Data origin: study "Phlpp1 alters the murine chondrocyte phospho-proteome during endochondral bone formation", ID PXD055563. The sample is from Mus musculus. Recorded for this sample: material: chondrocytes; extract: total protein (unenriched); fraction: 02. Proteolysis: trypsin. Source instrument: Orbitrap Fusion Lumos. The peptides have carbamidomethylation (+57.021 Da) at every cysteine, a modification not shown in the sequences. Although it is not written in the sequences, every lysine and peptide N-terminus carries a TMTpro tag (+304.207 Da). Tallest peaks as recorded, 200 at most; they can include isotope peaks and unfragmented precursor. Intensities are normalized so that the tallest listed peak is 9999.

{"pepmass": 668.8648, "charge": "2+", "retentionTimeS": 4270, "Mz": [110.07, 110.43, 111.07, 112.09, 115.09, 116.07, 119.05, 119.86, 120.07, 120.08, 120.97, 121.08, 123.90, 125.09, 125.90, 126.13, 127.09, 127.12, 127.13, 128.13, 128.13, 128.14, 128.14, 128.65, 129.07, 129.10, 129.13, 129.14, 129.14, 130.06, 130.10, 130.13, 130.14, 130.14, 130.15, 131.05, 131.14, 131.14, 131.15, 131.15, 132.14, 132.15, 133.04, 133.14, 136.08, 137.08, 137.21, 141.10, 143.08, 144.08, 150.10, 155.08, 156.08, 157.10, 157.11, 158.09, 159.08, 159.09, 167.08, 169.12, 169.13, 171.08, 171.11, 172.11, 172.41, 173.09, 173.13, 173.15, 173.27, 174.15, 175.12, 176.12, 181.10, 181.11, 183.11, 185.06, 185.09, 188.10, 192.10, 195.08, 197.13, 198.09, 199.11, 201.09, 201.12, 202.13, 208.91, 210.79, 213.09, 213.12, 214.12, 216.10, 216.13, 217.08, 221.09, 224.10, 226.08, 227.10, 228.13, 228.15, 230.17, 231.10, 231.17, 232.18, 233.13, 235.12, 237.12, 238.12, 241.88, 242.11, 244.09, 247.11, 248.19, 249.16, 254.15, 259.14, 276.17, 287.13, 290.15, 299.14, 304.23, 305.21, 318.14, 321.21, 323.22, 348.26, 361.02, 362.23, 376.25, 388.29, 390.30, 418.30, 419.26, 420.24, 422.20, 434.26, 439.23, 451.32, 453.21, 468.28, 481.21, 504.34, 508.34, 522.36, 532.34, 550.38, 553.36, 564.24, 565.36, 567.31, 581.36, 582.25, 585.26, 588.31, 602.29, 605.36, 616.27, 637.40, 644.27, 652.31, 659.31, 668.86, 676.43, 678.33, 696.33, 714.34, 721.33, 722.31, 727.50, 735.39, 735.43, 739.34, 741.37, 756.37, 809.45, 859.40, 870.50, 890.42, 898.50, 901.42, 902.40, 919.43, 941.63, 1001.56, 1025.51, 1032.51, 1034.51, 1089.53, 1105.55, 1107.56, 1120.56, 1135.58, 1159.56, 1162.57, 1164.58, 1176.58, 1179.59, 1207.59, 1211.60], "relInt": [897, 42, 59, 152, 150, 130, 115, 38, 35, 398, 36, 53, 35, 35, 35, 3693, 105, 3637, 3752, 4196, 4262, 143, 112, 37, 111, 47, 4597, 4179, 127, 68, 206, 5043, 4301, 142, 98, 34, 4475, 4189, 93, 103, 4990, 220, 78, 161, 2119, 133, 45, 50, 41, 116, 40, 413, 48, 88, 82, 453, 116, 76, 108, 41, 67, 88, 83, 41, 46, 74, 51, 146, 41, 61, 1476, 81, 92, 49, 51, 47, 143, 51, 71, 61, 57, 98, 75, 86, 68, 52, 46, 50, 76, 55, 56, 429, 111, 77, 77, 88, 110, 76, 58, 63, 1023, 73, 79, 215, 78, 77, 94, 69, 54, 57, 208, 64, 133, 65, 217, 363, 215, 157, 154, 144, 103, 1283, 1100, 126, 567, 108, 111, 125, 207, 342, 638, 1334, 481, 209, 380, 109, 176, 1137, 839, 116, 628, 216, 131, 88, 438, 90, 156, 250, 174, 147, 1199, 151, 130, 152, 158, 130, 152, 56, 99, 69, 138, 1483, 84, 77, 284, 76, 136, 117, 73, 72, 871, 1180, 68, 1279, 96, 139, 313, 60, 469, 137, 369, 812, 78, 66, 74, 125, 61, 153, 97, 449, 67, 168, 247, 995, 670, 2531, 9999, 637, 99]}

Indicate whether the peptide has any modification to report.
No modification to report.

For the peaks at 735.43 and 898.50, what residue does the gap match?
Between the peaks lies a gap of 163.07, matching tyrosine (Y), for which the residue mass is 163.06.

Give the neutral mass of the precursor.
The m/z less the proton mass (1.00728), all multiplied by 2, is 1335.715 Da.

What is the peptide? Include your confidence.
LYPGYYTR (prob. 0.99)

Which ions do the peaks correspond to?
ion	m/z
tag reporter	130.13
tag reporter	132.14
tag reporter	129.13
tag reporter	131.14
tag reporter	130.14
tag reporter	128.13
tag reporter	128.13
tag reporter	131.14
tag reporter	129.14
tag reporter	127.13
tag reporter	126.13
tag reporter	127.12
Imm-Y	136.08
precursor^2+	668.86
y1	175.12
b1	418.30
cleaved tag	305.21
y6	756.37
b2	581.36
y6-NH3	739.34
int YPG	318.14
b4	735.43
y7	919.43
a1	390.30
int YPGY	481.21
b5	898.50
y1-NH3	158.09
y3-NH3	422.20
y7-NH3	902.40
y2-NH3	259.14
a5	870.50
tag reporter	132.15
y2	276.17
y3	439.23
tag reporter	133.14
y4	602.29
a2	553.36
Imm-R-NH3	112.09
int PGYYT	582.25
tag reporter	128.14
tag reporter	130.14
y5	659.31
y7-H2O	901.42
Imm-Y M+1	137.08
y4-NH3	585.26
tag reporter	129.14
tag reporter	128.14
tag reporter	131.15
tag reporter	130.15
tag reporter	131.15
y1-H2O	157.11
y1 M+1	176.12

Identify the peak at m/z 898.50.
The ion observed at m/z 898.50 is b5. It represents the first 5 residues (LYPGY), charge 1+.

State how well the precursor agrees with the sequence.
Calculated m/z 668.8647 implies an error of +0.2 ppm.

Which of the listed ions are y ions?
y1, y2, y3, y4, y5, y6 and y7.